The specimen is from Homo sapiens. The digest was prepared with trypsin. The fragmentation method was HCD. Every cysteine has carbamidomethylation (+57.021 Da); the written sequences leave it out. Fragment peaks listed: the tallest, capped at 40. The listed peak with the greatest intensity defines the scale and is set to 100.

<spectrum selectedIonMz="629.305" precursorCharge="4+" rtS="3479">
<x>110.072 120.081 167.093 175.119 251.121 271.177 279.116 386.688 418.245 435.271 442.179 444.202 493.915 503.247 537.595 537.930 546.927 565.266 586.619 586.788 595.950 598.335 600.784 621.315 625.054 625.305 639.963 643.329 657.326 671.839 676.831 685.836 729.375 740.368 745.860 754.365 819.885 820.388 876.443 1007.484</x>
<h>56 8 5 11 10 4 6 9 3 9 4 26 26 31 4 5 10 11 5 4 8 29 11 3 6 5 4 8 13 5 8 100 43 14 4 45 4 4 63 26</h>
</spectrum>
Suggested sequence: EQSRRDDLEALGHMFMYFLR
Reliability: 0.99
Competing matches: none
Modifications: none; Molecular formula: C110H168N32O32S2; Theoretical neutral mass: 2513.1944 Da; Share of listed intensity explained: 87%; Bonds covered: 13 of 19; Order not fixed by the main ion series: E1-R4, R5-D6, L8-E9, F18-L19
Ion assignments:
ion	m/z
b12^2	685.836
y6	876.443
H immonium	110.072
b13^2	754.365
y5	729.375
b13^3	503.247
y4	598.335
y7	1007.484
b7^2	444.202
b11^2	657.326
b10^2	600.784
y1	175.119
b9^2	565.266
b14^3	546.927
b4^2	251.121
b6^2	386.688
y3	435.271
F immonium	120.081
b15^3	595.950
b12-H2O^2	676.831
p-NH3^4	625.054
internal MF	279.116
p-NH3^4 iso1	625.305
b14^2 iso1	820.388
b13-NH3^2	745.860
b14^2	819.885
internal FMY	442.179
y2-NH3	271.177
y3-NH3	418.245